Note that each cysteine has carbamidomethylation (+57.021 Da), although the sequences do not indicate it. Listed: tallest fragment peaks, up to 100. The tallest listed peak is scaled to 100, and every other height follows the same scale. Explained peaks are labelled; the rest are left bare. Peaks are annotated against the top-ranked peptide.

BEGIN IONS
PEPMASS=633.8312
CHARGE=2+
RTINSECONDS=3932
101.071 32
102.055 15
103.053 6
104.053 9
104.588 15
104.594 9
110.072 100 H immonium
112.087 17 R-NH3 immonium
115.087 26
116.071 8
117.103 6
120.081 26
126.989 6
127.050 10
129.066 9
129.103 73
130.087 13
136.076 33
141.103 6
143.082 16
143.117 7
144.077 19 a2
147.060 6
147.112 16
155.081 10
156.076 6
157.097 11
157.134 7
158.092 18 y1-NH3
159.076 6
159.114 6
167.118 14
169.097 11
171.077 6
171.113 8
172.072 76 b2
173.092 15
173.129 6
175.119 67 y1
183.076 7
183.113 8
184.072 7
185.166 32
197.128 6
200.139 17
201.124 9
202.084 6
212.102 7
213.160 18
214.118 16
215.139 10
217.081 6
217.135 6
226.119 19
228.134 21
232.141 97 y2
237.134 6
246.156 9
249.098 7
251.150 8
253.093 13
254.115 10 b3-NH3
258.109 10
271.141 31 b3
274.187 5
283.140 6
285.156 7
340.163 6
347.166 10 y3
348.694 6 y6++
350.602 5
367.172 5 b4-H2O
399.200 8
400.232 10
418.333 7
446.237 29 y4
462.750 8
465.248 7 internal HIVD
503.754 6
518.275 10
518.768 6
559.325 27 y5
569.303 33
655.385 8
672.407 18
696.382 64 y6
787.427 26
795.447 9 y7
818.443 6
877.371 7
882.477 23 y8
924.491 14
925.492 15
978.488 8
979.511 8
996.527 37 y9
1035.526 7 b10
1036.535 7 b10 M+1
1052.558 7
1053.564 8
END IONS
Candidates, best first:
- NGVNSVHIVDGR | confident
Mods: none; Formula: C52H87N19O18; Precursor error: +0.2 ppm; Bond coverage: 10 of 11; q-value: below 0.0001; Source protein: Acetylglutamate kinase (argB, Q7WEW1); Residues: 267-278; Observed mass: 1265.648 Da

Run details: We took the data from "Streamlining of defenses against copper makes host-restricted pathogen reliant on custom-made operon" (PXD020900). Derived from Bordetella bronchiseptica. French press lysis; ultracentrifugation into soluble and insoluble fractions; short SDS-PAGE stacking, one gel slice per sample, in-gel trypsin digestion; nanoLC C18 500 mm, 170 min gradient; Q Exactive HCD top-15 DDA. The digesting enzyme was trypsin. Run on Q Exactive.